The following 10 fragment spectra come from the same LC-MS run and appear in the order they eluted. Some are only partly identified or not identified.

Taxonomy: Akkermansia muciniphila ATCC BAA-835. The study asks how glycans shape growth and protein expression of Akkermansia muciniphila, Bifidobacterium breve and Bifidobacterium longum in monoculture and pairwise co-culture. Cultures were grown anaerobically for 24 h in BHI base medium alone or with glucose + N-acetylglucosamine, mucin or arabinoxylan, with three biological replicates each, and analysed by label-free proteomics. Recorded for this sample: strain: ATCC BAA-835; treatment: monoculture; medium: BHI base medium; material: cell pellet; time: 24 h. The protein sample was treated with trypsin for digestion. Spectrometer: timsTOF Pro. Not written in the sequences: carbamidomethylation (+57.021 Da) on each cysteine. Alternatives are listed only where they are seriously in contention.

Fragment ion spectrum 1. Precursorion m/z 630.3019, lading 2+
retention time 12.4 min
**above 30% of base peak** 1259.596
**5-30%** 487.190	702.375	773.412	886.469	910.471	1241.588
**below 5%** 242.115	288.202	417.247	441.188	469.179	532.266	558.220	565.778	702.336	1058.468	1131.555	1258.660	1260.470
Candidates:
#1 EGYHAGLDELR [99%]
PTMs: none; Elemental formula: C54H82N16O19; Calculated monoisotopic mass: 1258.5942 Da; Explained intensity: 72%; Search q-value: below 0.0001; Source protein: DNA mismatch repair protein MutS (mutS, B2UMX9); Protein positions: 412-422
Marked peaks: 1259.596 parent+; 773.412 y7+; 702.375 y6+; 910.471 y8+; 487.190 b4+; 558.220 b5+; 565.778 y10++; 417.247 y3+; 532.266 y4+; 469.179 b4-H2O+; 288.202 y2+

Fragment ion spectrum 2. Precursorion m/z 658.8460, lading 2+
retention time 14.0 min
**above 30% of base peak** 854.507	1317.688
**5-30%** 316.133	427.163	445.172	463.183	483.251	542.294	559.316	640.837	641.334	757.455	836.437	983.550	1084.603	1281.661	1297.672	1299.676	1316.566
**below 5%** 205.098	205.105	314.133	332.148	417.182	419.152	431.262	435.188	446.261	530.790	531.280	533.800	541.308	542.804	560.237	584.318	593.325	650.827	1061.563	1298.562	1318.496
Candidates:
#1 MTTEPVVQNLGK [99%]
PTMs: none; Elemental formula: C56H97N15O19S; Calculated monoisotopic mass: 1315.6806 Da; Explained intensity: 48%; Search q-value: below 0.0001; Source protein: 4-hydroxy-3-methylbut-2-enyl diphosphate reductase (ispH, B2UM22); Protein positions: 359-370
Marked peaks: 854.507 y8+; 463.183 b4+; 445.172 b4-H2O+; 316.133 b3-H2O+; 559.316 y5+; 542.294 y5-NH3+; 983.550 y9+; 757.455 y7+; 1084.603 y10+; 593.325 y11++; 533.800 y10-H2O++; 435.188 a4+; 542.804 y10++; 205.098 a2+; 431.262 y4+; 584.318 y11-H2O++; 560.237 b5+

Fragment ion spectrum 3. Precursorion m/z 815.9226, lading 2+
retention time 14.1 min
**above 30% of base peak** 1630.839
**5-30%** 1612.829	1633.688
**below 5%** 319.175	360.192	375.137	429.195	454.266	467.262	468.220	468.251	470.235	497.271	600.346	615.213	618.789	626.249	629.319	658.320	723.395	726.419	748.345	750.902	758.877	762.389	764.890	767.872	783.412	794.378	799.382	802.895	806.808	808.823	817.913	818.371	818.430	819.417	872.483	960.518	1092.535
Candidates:
#1 EGVVTSWPNKESLGK [60%]
Marked peaks: 1630.839 parent+; 872.483 y8+; 468.251 b5-H2O+

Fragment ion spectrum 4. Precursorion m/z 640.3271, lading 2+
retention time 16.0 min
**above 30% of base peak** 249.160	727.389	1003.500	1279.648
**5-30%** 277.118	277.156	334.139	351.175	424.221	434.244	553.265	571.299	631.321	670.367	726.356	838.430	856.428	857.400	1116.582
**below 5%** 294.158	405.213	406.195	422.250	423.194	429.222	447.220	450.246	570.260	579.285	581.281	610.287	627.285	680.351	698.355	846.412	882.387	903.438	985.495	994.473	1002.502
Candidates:
#1 YIFEGVHGVMK [99%]
PTMs: none; Elemental formula: C60H90N14O15S; Calculated monoisotopic mass: 1278.6431 Da; Explained intensity: 86%; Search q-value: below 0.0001; Source protein: Iron-sulfur cluster carrier protein (Amuc_2037, B2UP76); Protein positions: 61-71
Marked peaks: 1279.648 parent+; 1003.500 y9+; 727.389 y7+; 249.160 a2+; 856.428 y8+; 277.156 b2+; 571.299 y5+; 1116.582 y10+; 424.221 b3+; 670.367 y6+; 434.244 y4+; 277.118 internal FE; 351.175 internal GVHG; 631.321 parent-H2O++; 838.430 y8-H2O+; 553.265 b4+; 334.139 internal FEG; 294.158 internal GVH; 985.495 y9-H2O+; 846.412 b7+; 447.220 internal IFEG; 610.287 b5+; 1002.502 b9+; 903.438 b8+

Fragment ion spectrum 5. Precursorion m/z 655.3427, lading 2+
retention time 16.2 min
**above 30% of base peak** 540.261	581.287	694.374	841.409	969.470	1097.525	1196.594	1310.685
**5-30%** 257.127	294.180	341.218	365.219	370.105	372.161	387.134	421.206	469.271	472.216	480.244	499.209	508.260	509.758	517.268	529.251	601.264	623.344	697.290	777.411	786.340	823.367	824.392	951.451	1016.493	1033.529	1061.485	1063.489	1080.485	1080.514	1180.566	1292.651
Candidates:
#1 LVQQM[Oxidation]LTDAFK [99%]
PTMs: oxidation on M5; Elemental formula: C58H96N14O18S; Calculated monoisotopic mass: 1308.6748 Da; Explained intensity: 71%; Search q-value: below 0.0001; Source protein: Type II secretion system protein E (Amuc_1586, B2ULL9); Protein positions: 163-173
Marked peaks: 1097.525 y9+; 540.261 y9-H2O++; 841.409 y7+; 581.287 y5+; 694.374 y6+; 969.470 y8+; 1196.594 y10+; 480.244 y4+; 365.219 y3+; 777.411 y7-CH4SO+; 294.180 y2+; 1080.514 y9-NH3+; 1033.529 y9-CH4SO+; 623.344 parent-CH4SO++; 469.271 b4+; 341.218 b3+; 951.451 y8-H2O+; 824.392 y7-NH3+; 1016.493 b9+; 421.206 y7++

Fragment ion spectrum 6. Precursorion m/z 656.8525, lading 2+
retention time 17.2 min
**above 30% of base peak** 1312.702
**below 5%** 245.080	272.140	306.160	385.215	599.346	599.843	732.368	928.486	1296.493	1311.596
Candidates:
#1 DRIPVPTIDMR [90%]
PTMs: none; Elemental formula: C56H97N17O17S; Calculated monoisotopic mass: 1311.6969 Da; Explained intensity: 95%; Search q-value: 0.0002; Source protein: Citrate synthase (Amuc_1572, B2ULK6); Protein positions: 370-380
Marked peaks: 1312.702 parent+; 306.160 y2+; 732.368 y6+; 272.140 b2+; 599.346 y10++; 928.486 y8+; 385.215 b3+

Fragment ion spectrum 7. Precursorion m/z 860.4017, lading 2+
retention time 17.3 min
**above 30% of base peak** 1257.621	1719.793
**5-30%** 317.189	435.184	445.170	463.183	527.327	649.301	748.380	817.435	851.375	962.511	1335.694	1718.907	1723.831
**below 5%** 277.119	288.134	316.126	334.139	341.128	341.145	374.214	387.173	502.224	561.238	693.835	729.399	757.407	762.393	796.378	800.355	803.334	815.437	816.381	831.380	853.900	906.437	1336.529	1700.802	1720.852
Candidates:
#1 EGFEPGADTSAMPLAAR [90%]
PTMs: none; Elemental formula: C73H114N20O26S; Calculated monoisotopic mass: 1718.7934 Da; Explained intensity: 65%; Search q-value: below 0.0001; Source protein: Replication-associated recombination protein A (Amuc_0027, B2UL85); Protein positions: 13-29
Marked peaks: 1719.793 parent+; 1257.621 y13+; 463.183 b4+; 527.327 y5+; 435.184 a4+; 317.189 y3+; 445.170 b4-H2O+; 729.399 y7+; 316.126 b3-H2O+; 803.334 b8+; 334.139 b3+; 341.145 internal PGAD; 693.835 y14++

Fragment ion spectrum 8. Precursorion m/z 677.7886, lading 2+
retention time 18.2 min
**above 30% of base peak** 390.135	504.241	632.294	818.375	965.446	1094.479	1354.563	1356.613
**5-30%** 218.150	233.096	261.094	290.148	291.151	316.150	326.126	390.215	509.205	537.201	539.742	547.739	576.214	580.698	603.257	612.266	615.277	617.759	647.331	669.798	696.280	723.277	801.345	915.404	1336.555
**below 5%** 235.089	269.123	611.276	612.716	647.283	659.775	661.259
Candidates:
#1 MEEFWQDVDR [99%]
PTMs: none; Elemental formula: C59H83N15O20S; Calculated monoisotopic mass: 1353.5660 Da; Explained intensity: 75%; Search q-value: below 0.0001; Source protein: Pyrophosphate--fructose 6-phosphate 1-phosphotransferase (pfp, B2UM45); Protein positions: 222-231
Marked peaks: 632.294 y5+; 390.135 b3+; 818.375 y6+; 1354.563 parent+; 1094.479 y8+; 965.446 y7+; 504.241 y4+; 537.201 b4+; 615.277 y5-NH3+; 261.094 b2+; 233.096 a2+; 509.205 a4+; 723.277 b5+; 547.739 y8++; 801.345 y6-NH3+; 612.266 y9++; 603.257 y9-H2O++; 290.148 y2+

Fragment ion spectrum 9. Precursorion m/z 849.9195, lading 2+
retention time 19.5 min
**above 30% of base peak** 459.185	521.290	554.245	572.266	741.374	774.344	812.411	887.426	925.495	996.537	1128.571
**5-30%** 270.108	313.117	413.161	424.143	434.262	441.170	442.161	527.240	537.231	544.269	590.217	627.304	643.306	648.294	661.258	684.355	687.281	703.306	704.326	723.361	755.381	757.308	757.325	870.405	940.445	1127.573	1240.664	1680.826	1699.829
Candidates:
#1 GNASEIMALAGYSSVTK [99%]
PTMs: none; Elemental formula: C72H119N19O26S; Calculated monoisotopic mass: 1697.8294 Da; Explained intensity: 73%; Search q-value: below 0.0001; Source protein: Hydroxyethylthiazole kinase (thiM, B2UP55); Protein positions: 127-143
Marked peaks: 741.374 y7+; 812.411 y8+; 996.537 y10+; 572.266 b6+; 925.495 y9+; 459.185 b5+; 887.426 b9+; 521.290 y5+; 774.344 b8+; 703.306 b7+; 684.355 y6+; 544.269 a6+; 1127.573 y11+; 441.170 b5-H2O+; 442.161 b5-NH3+; 434.262 y4+; 870.405 b9-NH3+; 1240.664 y12+; 755.381 y15-H2O++; 723.361 y7-H2O+; 940.445 b10-H2O+; 313.117 b4-NH3+; 757.325 b8-NH3+

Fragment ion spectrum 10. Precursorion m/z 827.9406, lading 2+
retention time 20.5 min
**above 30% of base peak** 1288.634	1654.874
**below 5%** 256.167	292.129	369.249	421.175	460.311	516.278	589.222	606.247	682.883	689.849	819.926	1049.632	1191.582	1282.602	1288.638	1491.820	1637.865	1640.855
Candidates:
#1 YQEANPEHLISLLK [90%]
PTMs: none; Elemental formula: C75H119N19O23; Calculated monoisotopic mass: 1653.8726 Da; Explained intensity: 69%; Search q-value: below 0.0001; Source protein: DUF4340 domain-containing protein (Amuc_0006, B2UL64); Protein positions: 415-428
Marked peaks: 1654.874 parent+; 606.247 b5+; 292.129 b2+; 421.175 b3+; 1282.602 b11+; 1049.632 y9+; 1491.820 y13+; 460.311 y4+; 589.222 b5-NH3+
Apparently also in the isolation window: ALALPPGMAVCTLSQK/2 at m/z 828.94, with 256.167 b3+; 369.249 b4+; 1191.582 y11+; 1288.634 y12+